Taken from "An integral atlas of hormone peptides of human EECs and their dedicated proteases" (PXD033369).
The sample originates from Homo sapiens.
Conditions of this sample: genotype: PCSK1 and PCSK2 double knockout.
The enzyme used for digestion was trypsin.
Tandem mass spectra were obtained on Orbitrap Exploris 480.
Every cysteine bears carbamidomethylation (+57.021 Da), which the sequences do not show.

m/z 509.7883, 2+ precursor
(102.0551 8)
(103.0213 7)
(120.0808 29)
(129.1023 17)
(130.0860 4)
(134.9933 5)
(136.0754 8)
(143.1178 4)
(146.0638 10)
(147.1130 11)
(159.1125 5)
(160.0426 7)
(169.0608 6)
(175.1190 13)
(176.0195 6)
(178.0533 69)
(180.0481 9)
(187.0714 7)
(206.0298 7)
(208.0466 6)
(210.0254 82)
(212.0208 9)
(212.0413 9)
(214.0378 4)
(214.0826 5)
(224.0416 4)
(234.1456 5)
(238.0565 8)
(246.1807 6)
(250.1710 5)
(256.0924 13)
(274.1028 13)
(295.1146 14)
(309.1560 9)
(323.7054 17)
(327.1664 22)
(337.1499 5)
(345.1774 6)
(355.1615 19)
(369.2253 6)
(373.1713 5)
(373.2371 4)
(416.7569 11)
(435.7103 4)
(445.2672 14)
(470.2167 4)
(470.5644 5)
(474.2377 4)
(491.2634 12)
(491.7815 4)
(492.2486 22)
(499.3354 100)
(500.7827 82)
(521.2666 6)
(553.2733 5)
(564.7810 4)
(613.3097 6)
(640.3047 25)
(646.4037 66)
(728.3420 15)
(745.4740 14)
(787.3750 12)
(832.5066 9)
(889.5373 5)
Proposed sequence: EGSVFPKVR (firm, 99%)
Mods: none
Monoisotopic mass: 1017.5607 Da
Precursor mass error: +1.3 ppm
Matched intensity: 47%
Taxon: Homo sapiens
Observed mass: 1017.562 Da
Labelled peaks: y1 (175.1190), y4 (499.3354), y4++ (250.1710), y5 (646.4037), y5++ (323.7054), y6 (745.4740), y6++ (373.2371), y7 (832.5066), y7++ (416.7569), y8++ (445.2672), b2 (187.0714), b3 (274.1028), b4 (373.1713), b2-H2O (169.0608), b3-H2O (256.0924), b4-H2O (355.1615), a1 (102.0551), a4 (345.1774), prec-H2O++ (500.7827), F immonium (120.0808)